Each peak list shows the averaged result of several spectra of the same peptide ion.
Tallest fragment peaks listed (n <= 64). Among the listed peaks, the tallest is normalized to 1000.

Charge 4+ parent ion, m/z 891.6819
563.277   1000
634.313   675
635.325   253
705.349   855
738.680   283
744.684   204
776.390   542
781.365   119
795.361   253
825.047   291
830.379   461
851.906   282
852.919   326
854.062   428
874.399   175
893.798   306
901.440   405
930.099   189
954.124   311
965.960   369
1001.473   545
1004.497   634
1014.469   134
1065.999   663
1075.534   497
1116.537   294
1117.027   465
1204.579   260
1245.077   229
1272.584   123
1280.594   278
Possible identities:
#1 DLKPDPSENEDLHVLVEAETQEALDAAAGMVEK (confidence 90%)
PTMs: none
Elemental formula: C151H243N39O58S
Explained intensity: 84%
Order not fixed by the main ion series: D1-V14, L24-D25, G29-K33
Annotation:
563.277: y5+
634.313: y6+
635.325: y6+ M+1
705.349: y7+
744.684: b20+++
776.390: y8+
795.361: b14++
830.379: b22+++
851.906: b15++
854.062: b23+++
874.399: y9-NH3+
901.440: b16++
930.099: b25+++
965.960: b17++
1001.473: b18++
1004.497: y10+
1065.999: b19++
1075.534: y11+
1116.537: b20++
1117.027: b20++ M+1
1204.579: y12+
1245.077: b22++
1280.594: b23++

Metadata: The biological material was derived from Zea mays. Which fragmentation method? CID.